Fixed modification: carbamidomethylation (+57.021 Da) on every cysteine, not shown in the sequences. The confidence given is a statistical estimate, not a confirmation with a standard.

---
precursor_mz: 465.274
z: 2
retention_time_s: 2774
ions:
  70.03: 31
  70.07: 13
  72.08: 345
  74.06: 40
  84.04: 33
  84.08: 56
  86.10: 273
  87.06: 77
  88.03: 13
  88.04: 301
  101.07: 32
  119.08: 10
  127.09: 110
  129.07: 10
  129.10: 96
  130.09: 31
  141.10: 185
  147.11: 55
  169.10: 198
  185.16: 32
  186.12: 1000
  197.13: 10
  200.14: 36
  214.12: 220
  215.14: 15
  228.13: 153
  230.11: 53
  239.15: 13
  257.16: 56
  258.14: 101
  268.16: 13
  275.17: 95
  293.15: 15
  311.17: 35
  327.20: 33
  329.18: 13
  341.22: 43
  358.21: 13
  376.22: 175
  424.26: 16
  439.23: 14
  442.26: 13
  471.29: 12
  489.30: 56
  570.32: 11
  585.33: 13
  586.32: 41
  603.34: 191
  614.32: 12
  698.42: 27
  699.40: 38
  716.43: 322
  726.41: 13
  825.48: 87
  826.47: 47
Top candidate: NVINLTQK
Confidence in the match: 99%
Alternatives: n/a
Formula: C40H72N12O13; Backbone bonds with an ion: 6 of 7; From protein: Single-stranded DNA-binding protein (MEDL_68606, A0A8S3VKU0); Order taken from the database: N1-V2
Explained peaks: 72.08 (Imm-V), 74.06 (Imm-T), 84.04 (Imm-Q-NH3), 84.08 (Imm-K-NH3), 86.10 (Imm-L/I), 87.06 (a1), 101.07 (Imm-Q), 129.10 (y1-H2O), 130.09 (y1-NH3), 147.11 (y1), 186.12 (a2), 197.13 (internal LT-H2O), 200.14 (internal IN-CO), 214.12 (b2), 215.14 (internal LT), 228.13 (internal IN), 230.11 (internal TQ), 257.16 (y2-H2O), 258.14 (y2-NH3), 275.17 (y2), 311.17 (internal NLT-H2O), 327.20 (b3), 329.18 (internal NLT), 341.22 (internal INL), 358.21 (y3-H2O), 376.22 (y3), 442.26 (internal INLT), 471.29 (y4-H2O), 489.30 (y4), 585.33 (y5-H2O), 586.32 (y5-NH3), 603.34 (y5), 698.42 (y6-H2O), 699.40 (y6-NH3), 716.43 (y6)

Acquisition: The analysed material came from Mytilus edulis. Conditions of this sample: material: digestive gland mitochondria; extract: phosphoprotein enrichment; treatment: hypoxia-reoxygenation (10 min anoxia, 15 min reoxygenation). Digestion: trypsin. MS instrument: Q Exactive.